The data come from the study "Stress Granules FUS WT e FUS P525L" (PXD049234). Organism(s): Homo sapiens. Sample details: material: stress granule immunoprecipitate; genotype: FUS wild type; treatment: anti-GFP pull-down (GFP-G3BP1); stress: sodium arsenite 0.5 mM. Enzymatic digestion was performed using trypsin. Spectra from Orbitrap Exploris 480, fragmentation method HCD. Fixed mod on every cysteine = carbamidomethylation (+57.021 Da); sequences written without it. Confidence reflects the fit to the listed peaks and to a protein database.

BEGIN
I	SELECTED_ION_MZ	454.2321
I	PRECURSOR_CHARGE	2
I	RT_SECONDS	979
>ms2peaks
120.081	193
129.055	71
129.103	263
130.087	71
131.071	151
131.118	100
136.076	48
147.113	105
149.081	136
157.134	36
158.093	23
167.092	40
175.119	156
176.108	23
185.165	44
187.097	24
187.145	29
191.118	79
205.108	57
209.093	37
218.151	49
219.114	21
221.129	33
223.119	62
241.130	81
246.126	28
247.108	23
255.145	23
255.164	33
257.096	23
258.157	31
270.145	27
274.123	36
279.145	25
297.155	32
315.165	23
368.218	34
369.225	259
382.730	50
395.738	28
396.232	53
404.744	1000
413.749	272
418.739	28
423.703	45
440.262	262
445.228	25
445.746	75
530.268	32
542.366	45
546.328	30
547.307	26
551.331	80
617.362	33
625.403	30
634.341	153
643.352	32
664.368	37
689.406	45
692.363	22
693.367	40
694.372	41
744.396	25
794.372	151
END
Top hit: LCSSLEAK
Estimated confidence: 0.90
Next best: none
Monoisotopic mass: 906.4481 Da
Intensity explained: 17%
Cleavages seen: 5 of 7
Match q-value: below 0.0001
Protein: Centrosomal protein of 164 kDa (CEP164, Q9UPV0)
Position in protein: 777-784
Precursor neutral mass: 906.450 Da
Residues the ladder does not order: S4-E6
Fragment annotation:
- y_1-18, 129.103
- y_1-17, 130.087
- y_1, 147.113
- y_2, 218.151
- a_2, 246.126
- b_2, 274.123
- p-18^2, 445.228
- y_5, 547.307
- y_6, 634.341
- y_7, 794.372